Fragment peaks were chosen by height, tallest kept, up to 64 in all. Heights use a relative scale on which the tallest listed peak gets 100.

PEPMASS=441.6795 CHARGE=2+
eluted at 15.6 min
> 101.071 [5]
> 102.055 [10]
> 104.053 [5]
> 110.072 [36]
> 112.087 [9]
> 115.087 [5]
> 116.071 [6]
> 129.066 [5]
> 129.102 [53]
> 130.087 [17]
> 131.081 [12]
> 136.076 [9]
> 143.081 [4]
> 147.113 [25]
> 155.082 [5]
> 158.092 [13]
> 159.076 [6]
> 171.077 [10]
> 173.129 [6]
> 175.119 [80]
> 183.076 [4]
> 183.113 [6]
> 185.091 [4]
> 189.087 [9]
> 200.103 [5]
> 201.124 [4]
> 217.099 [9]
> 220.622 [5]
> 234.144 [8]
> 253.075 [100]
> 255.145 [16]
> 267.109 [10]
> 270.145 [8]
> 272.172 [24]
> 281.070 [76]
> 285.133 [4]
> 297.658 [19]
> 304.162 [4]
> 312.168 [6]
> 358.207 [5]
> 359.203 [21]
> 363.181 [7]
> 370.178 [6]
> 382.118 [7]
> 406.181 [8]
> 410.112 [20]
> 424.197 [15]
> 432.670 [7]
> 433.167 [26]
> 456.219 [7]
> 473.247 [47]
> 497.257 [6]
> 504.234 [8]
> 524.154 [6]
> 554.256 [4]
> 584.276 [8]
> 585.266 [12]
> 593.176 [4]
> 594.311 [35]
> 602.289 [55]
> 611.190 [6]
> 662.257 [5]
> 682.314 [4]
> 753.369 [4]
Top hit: C(pyrocam)HENSPR (0.90)
Backbone bonds with an ion: 6 of 6
From protein: Phosphatidylinositol 5-phosphate 4-kinase type-2 alpha (PIP4K2A, P48426)
Residues: 343-349
Protein's organism: Homo sapiens
Observed mass: 881.344 Da
Assignments:
253.075,a2
175.119,y1
281.070,b2
602.289,y5
473.247,y4
110.072,immonium H
433.167,parent-NH3(2+)
272.172,y2
359.203,y3
410.112,b3
255.145,y2-NH3
158.092,y1-NH3
585.266,y5-NH3
267.109,int(HE)
102.055,immonium E
112.087,immonium R-NH3
584.276,y5-H2O
432.670,parent-H2O(2+)
382.118,a3
456.219,y4-NH3
370.178,y6(2+)
611.190,b5
524.154,b4
593.176,b5-H2O
185.091,int(SP)

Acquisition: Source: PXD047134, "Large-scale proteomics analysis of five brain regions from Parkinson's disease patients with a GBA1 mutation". The sample was obtained from Homo sapiens. Sample conditions: material: brain tissue; clinical group: idiopathic Parkinson's disease. Protease for the digest: trypsin. The spectra come from Q Exactive HF, and fragmentation was by HCD.